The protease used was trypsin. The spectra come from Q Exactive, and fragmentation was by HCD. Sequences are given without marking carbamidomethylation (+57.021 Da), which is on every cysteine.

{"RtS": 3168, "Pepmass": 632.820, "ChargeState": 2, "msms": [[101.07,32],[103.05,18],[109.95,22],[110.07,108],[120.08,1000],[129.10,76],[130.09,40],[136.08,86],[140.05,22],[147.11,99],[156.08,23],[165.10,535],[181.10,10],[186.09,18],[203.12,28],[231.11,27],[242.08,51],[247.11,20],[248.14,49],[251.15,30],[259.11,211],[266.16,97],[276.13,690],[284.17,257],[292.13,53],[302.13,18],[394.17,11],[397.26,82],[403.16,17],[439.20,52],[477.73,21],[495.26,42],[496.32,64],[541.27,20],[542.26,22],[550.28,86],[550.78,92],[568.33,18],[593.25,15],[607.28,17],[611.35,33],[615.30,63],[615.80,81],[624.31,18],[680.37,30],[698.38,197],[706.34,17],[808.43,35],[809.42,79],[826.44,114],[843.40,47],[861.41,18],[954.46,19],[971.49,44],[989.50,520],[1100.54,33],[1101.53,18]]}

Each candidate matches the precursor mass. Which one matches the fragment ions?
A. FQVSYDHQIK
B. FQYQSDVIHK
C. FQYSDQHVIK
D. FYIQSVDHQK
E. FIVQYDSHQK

FQYQSDVIHK, candidate B.

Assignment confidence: 0.99
Ion assignments:
mz,ion
120.08,imm F
276.13,b2
989.50,y8
284.17,y2
259.11,b2-NH3
698.38,y6
826.44,y7
110.07,imm H
147.11,y1
266.16,y2-H2O
550.78,y9-NH3^2
550.28,y9-H2O^2
136.08,imm Y
397.26,y3
809.42,y7-NH3
129.10,y1-H2O
496.32,y4
292.13,internal QY
439.20,b3
248.14,a2
971.49,y8-H2O
495.26,y8^2
130.09,y1-NH3
808.43,y7-H2O
611.35,y5
1100.54,y9-NH3
101.07,imm Q
680.37,y6-H2O
251.15,internal IH
302.13,internal SDV
624.31,precursor-NH3^2